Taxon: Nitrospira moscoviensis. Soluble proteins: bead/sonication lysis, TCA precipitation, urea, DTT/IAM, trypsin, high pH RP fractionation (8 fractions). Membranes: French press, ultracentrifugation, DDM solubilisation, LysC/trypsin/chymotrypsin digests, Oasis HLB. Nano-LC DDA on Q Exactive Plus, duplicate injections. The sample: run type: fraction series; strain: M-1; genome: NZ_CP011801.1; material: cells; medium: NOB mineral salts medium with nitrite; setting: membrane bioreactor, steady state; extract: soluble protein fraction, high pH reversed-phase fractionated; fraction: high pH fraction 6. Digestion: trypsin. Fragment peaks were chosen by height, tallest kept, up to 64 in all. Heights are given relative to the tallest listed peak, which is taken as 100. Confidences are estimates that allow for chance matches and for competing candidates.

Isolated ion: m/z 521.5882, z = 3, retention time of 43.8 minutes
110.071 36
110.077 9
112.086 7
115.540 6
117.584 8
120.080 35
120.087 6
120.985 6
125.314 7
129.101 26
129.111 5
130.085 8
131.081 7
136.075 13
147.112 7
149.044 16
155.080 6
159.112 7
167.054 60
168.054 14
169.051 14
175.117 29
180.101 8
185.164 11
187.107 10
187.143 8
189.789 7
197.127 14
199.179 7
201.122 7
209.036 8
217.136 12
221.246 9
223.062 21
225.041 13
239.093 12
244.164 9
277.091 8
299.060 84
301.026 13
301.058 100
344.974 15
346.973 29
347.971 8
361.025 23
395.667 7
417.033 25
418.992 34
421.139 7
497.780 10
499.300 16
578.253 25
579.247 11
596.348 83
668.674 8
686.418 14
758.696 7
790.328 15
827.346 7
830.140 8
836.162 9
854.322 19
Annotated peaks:
y1: 175.12
y5: 499.30
y6: 596.35
b5: 578.25
b7: 854.32
b7-64: 790.33
a1: 129.11
immonium R-17: 112.09
immonium F: 120.08
Best candidate: RFGC[+57.0215]GM[+15.9949]EIPGGPLR - probable
Chemical formula: C66H107N21O19S2
Precursor mass error: -4.2 ppm
Explained intensity: 22%
Bond coverage: 5 of 13
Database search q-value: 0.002
Taxon: Nitrospira moscoviensis
Observed mass: 1561.743 Da
Order taken from the database: R1-G5, M6-E7, G10-L13